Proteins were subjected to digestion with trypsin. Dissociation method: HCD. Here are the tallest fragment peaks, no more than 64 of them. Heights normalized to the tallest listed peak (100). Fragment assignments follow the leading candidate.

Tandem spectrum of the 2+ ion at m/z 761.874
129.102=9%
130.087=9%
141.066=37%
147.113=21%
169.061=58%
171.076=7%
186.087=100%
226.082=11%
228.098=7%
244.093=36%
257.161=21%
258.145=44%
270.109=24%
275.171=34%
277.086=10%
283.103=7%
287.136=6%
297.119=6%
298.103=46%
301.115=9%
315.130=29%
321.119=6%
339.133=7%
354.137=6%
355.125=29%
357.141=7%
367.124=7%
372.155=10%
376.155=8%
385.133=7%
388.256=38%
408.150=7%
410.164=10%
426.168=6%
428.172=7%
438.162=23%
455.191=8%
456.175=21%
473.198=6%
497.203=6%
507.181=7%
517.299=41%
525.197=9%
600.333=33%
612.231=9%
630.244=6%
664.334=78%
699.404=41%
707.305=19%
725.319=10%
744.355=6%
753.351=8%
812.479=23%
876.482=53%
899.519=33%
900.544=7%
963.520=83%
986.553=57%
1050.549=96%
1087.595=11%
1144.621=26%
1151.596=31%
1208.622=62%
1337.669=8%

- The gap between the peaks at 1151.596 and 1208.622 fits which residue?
  The match is glycine (G): gap 57.026, residue mass 57.021.

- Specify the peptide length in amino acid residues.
  Length: 14 residues.

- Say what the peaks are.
  147.113 = y1, 275.171 = y2, 388.256 = y3, 517.299 = y4, 664.334 = y5, 876.482 = y7, 963.520 = y8, 1050.549 = y9, 1151.596 = y10, 1208.622 = y11, 1337.669 = y12, 186.087 = b2, 315.130 = b3, 372.155 = b4, 473.198 = b5, 129.102 = y1-H2O, 130.087 = y1-NH3, 257.161 = y2-H2O, 258.145 = y2-NH3, 600.333 = y5-CH4SO, 699.404 = y6-CH4SO, 899.519 = y8-CH4SO, 986.553 = y9-CH4SO, 1087.595 = y10-CH4SO, 1144.621 = y11-CH4SO, 169.061 = b2-NH3, 297.119 = b3-H2O, 298.103 = b3-NH3, 354.137 = b4-H2O, 355.125 = b4-NH3, 455.191 = b5-H2O, 456.175 = b5-NH3, 630.244 = b7-NH3, 287.136 = a3, 226.082 = internal NE-H2O, 244.093 = internal NE, 277.086 = internal M[Oxidation]E, 283.103 = internal NEG-H2O, 301.115 = internal NEG, 376.155 = internal VM[Oxidation]E

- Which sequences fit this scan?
  ANEGTSSIVM[Oxidation]EIQK [near certain]

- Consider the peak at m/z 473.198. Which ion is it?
  The identity of the m/z 473.198 peak is b5: the first 5 residues (ANEGT), charge 1+.

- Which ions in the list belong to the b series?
  b2, b3, b4 and b5.

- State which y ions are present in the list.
  y1, y2, y3, y4, y5, y7, y8, y9, y10, y11 and y12.